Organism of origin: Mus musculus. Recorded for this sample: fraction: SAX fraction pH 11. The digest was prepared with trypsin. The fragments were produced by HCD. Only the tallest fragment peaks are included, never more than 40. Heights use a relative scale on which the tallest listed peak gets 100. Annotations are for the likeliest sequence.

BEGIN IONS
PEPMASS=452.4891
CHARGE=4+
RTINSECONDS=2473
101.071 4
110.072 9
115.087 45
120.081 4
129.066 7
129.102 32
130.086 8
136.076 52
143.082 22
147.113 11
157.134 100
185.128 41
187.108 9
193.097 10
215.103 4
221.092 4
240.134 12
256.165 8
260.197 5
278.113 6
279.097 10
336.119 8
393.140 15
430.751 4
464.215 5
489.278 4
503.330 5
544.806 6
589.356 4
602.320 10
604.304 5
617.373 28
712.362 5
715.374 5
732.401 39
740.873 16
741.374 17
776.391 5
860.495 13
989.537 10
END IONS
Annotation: 147.113: y1 +K, 260.197: y2 +I, 503.330: y4 +SR, 617.373: y5 +N, 732.401: y6 +N(deam), 860.495: y7 +K, 430.751: y7(2+), 989.537: y8 +E, 544.806: y9(2+) +V, 602.320: y10(2+) +D, 712.362: y12(2+) +GY, 740.873: y13(2+) +G, 776.391: y14(2+) +A, 185.128: b2 +AL, 256.165: b3 +A, 604.304: b7, 129.102: y1-18, 130.086: y1-17, 715.374: y6-17, 157.134: a2, 101.071: internal-AG-28, 115.087: internal-AA-28, 129.066: internal-AG, 143.082: internal-AA, 187.108: internal-DV-28, 193.097: internal-GY-28, 215.103: internal-DV, 221.092: internal-GY, 278.113: internal-GGY, 279.097: internal-YD, 336.119: internal-GYD, 393.140: internal-GGYD, 136.076: immonium Y, 741.374: y13(2+) M+1
Best match: ALAAGGYDVEKN(deam)NSRIK
Reliability: probable
Precursor error: +0.1 ppm
Share of listed intensity explained: 94%
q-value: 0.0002
Order taken from the database: A1-L2, G6-Y7, S14-R15